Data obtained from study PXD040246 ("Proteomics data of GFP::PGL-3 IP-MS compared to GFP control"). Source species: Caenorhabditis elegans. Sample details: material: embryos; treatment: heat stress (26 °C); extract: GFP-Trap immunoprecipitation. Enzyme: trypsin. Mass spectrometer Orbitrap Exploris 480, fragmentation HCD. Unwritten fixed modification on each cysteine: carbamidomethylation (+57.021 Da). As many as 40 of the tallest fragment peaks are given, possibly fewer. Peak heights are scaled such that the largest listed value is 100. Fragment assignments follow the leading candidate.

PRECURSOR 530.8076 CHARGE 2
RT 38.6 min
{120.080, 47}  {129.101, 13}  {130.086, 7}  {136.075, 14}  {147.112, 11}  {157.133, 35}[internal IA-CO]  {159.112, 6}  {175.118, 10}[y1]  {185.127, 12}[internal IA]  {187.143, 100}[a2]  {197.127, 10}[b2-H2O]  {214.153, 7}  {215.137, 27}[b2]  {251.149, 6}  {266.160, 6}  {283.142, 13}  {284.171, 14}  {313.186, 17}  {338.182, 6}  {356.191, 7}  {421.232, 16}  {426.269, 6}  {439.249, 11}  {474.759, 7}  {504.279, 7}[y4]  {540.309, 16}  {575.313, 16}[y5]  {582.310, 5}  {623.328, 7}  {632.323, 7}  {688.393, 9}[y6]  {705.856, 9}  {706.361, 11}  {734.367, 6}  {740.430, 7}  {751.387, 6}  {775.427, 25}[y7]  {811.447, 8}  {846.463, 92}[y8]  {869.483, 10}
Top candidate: TIASLAELSR
Assignment confidence: 90%
Modified residues: none
Error: +7.7 ppm
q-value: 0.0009
Species: Caenorhabditis elegans
Residues the ladder does not order: T1-I2, E7-S9